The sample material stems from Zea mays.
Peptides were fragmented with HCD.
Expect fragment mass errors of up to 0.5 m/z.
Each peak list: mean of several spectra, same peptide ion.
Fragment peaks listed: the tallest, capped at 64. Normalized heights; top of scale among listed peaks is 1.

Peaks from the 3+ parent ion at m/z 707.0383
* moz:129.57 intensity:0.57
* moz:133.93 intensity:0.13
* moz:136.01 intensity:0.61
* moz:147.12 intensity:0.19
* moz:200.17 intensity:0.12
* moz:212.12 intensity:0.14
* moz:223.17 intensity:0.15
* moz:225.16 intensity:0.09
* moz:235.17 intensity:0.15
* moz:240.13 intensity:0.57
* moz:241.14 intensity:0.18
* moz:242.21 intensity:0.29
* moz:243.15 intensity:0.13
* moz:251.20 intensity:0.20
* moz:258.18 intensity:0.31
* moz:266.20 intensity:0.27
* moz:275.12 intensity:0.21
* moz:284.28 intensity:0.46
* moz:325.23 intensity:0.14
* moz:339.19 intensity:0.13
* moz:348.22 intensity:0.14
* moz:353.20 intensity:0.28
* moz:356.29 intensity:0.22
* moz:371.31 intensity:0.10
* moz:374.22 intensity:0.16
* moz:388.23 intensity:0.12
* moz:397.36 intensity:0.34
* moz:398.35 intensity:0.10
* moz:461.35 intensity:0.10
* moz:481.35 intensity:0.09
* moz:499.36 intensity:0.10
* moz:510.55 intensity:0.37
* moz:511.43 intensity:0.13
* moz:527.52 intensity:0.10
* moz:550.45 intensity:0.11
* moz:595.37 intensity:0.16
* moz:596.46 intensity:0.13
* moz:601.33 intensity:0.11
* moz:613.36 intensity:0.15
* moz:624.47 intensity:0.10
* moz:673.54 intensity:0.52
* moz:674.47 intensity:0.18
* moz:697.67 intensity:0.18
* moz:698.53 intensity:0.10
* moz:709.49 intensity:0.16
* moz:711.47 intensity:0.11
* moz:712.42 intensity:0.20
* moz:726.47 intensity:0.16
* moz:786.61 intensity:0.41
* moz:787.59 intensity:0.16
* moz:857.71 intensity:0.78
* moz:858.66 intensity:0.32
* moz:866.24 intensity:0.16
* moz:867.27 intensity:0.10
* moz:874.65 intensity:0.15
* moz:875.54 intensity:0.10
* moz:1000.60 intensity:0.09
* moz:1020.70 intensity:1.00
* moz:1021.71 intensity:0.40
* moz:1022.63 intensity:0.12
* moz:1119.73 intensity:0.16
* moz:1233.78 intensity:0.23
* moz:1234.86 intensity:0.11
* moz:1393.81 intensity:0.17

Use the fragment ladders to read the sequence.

Converting the precursor at m/z 707.0383 (3+) to neutral mass gives 2118.093 Da.

The y-ion series, read from the C-terminus, with a start of 19.018 (water plus a proton):
y1 147.12: +128.10 = K/Q
y2 284.28: +137.16 = H
y3 397.36: +113.08 = L/I
y4 510.55: +113.19 = L/I
y5 673.54: +162.99 = Y
y6 786.61: +113.07 = L/I
y7 857.71: +71.10 = A
y8 1020.70: +162.99 = Y
y9 1119.73: +99.03 = V
y10 1233.78: +114.05 = N
y? 1393.81: +160.03 = a gap that may be C + G (this step gives no order)
Remaining mass between the last y ion and MH+: 725.29 = an unassigned stretch

b series, N-terminal residue first, counted from a proton (1.007):
b2 258.18: +257.17 = a gap that may be A + W, or E + K/Q, or R + T (this step gives no order)
b3 371.31: +113.13 = L/I
b4 499.36: +128.05 = K/Q
b5 613.36: +114.00 = N
b6 726.47: +113.11 = L/I
b8 1000.60: +274.13 = maybe H + H

These steps get as far as [gap 257.17]L(K/Q)NL[gap 160.03]NVYALYLLH(K/Q), leaving the gaps open. I and L are not distinguished.

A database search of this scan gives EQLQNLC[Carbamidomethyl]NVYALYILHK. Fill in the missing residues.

- EQ: calculated 257.101, observed 257.17
- C[Carbamidomethyl]: calculated 160.031, observed 160.03
Peptide mass: 2118.093 Da (calculated).

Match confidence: 99%
Fragment annotation:
  136.01 imm. Y
  147.12 y1
  240.13 b2-H2O
  258.18 b2
  266.20 y2-H2O
  284.28 y2
  353.20 b3-H2O
  371.31 b3
  374.22 y9 3+
  397.36 y3
  398.35 y3 iso1
  481.35 b4-H2O
  499.36 b4
  510.55 y4
  511.43 y4 iso1
  550.45 b9 2+
  595.37 b5-H2O
  613.36 b5
  673.54 y5
  674.47 y5 iso1
  697.67 y11 2+
  709.49 b6-NH3
  726.47 b6
  786.61 y6
  787.59 y6 iso1
  857.71 y7
  858.66 y7 iso1
  1000.60 b8
  1020.70 y8
  1021.71 y8 iso1
  1119.73 y9
  1233.78 y10
  1234.86 y10 iso1
  1393.81 y11